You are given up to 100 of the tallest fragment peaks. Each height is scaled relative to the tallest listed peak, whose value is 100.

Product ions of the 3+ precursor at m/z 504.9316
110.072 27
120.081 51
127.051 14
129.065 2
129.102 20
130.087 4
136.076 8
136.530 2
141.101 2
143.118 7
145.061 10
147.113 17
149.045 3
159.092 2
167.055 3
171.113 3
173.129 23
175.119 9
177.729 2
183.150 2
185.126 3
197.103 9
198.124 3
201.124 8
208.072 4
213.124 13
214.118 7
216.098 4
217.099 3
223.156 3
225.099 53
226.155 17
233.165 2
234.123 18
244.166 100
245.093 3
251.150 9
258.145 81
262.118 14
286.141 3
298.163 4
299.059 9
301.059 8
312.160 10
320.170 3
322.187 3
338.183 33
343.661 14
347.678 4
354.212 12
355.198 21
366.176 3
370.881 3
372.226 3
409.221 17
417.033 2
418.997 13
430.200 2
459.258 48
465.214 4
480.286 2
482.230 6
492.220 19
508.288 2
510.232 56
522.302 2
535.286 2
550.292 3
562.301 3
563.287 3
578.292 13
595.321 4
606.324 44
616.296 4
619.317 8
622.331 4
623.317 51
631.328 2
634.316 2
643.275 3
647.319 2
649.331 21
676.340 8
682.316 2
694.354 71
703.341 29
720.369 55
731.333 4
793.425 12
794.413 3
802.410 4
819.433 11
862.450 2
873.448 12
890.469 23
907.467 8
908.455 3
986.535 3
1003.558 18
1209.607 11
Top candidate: [Carbamidomethyl]-DLSHLAVNFSQPK
ID confidence: 70%
Neutral mass: 1511.773 Da
Marked peaks:
mz,ion
147.113,y1
244.166,y2
372.226,y3
459.258,y4
606.324,y5
720.369,y6
819.433,y7
890.469,y8
1003.558,y9
286.141,b2
510.232,b4
623.317,b5
312.160,b5++
694.354,b6
347.678,b6++
793.425,b7
907.467,b8
129.102,y1-H2O
130.087,y1-NH3
226.155,y2-H2O
354.212,y3-H2O
355.198,y3-NH3
703.341,y6-NH3
802.410,y7-NH3
873.448,y8-NH3
986.535,y9-NH3
562.301,y10-NH3++
492.220,b4-H2O
676.340,b6-H2O
145.061,a1
258.145,a2
595.321,a5
143.118,internal AV-CO
171.113,internal AV
173.129,internal LS-CO
197.103,internal SH-CO
201.124,internal LS
214.118,internal VN
216.098,internal SQ
223.156,internal HL-CO
225.099,internal SH
234.123,internal NF-CO
251.150,internal HL
262.118,internal NF
320.170,internal LSH-H2O
322.187,internal HLA
338.183,internal LSH
409.221,internal SHLA
110.072,immonium H
120.081,immonium F

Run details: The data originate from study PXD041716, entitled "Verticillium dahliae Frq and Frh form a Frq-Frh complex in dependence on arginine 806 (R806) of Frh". The specimen is from Verticillium dahliae JR2. Digestion of the proteins employed trypsin. Mass spectrometer: Q Exactive HF. Charge deconvolution was applied to those fragments whose charge was readable.